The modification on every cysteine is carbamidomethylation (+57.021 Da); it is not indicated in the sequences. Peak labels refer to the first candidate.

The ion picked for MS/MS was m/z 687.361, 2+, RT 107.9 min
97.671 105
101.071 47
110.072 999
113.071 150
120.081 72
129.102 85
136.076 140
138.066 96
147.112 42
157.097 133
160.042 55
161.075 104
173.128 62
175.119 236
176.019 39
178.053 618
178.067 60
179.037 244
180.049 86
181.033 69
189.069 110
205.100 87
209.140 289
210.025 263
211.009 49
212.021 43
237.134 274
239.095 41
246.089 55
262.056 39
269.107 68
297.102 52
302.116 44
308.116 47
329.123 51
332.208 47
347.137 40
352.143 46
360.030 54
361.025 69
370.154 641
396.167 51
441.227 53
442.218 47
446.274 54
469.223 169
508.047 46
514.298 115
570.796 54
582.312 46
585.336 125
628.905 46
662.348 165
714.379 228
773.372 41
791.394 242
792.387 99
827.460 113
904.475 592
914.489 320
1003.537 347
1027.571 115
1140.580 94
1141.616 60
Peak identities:
y1	175.12
y4	514.30
y5	585.34
y6	714.38
y7	827.46
y8	914.49
y9	1027.57
b2	189.07
b3	246.09
b4	347.14
b4-H2O	329.12
b5-H2O	442.22
a2	161.08
Possible peptides:
#1 GMGTLSIEAPLER (almost certain)
Mods: none; Formula: C58H100N16O20S; Theoretical neutral mass: 1372.7021 Da; Matched intensity: 18%; Protein match: Uncharacterized protein (LtaPh_3315600, A0A640KQV2); Residues: 263-275; Order taken from the database: G1-M2, P10-E12

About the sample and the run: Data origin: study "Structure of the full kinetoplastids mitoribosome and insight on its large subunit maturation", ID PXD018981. The study covers Leishmania tarentolae and Trypanosoma cruzi cruzi. The protease used was trypsin. The instrument was Q Exactive.